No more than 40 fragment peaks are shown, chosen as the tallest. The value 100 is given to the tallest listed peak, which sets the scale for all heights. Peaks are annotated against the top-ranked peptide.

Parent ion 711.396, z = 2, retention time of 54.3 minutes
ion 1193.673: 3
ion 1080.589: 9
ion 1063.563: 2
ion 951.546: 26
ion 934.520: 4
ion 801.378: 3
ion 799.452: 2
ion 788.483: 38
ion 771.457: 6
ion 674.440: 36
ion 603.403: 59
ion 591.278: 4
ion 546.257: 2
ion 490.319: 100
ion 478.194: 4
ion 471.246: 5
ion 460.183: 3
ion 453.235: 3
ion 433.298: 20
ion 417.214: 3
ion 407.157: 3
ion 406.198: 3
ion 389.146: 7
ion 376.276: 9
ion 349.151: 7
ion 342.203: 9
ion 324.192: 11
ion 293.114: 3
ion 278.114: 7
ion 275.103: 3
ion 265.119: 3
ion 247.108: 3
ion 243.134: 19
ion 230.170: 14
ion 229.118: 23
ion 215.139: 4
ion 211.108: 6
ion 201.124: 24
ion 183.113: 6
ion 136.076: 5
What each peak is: {"immonium Y": 136.08, "a2": 201.12, "b2-H2O": 211.11, "internal LE-CO": 215.14, "b2": 229.12, "whole tag": 230.17, "internal LE": 243.13, "internal EY-CO": 265.12, "internal EY-H2O": 275.10, "internal YN": 278.11, "internal EY": 293.11, "b3-H2O": 324.19, "b3": 342.20, "internal YNA": 349.15, "y1": 376.28, "internal EYN-H2O": 389.15, "internal LEY": 406.20, "internal EYN": 407.16, "y2": 433.30, "b4-H2O": 453.24, "b4": 471.25, "internal EYNA": 478.19, "y3": 490.32, "y4": 603.40, "y5": 674.44, "y6-NH3": 771.46, "y6": 788.48, "b7-H2O": 801.38, "y7-NH3": 934.52, "y7": 951.55, "y8-NH3": 1063.56, "y8": 1080.59, "y9": 1193.67}
Leading candidate: EVLEYNALGGK(tmt) (99%)
Monoisotopic mass: 1420.7765 Da | Backbone bonds with an ion: 9 of 10 | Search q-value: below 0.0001 | Protein match: Farnesyl pyrophosphate synthase (Fdps, Q920E5) | Taxon: Mus musculus | Observed mass: 1420.777 Da | Residues the ladder does not order: E1-V2

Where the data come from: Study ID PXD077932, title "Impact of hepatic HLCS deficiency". The biological source of the sample is Mus musculus. The sample: run type: fraction series; material: liver; genotype: Hlcs floxed; time: 24 h fasted; tmt mix: eGFP-injected control and iCre-injected Hlcs liver knockout; fraction: 20. Digested with trypsin. Instrument used: Orbitrap Fusion Lumos. Fragmentation used: HCD.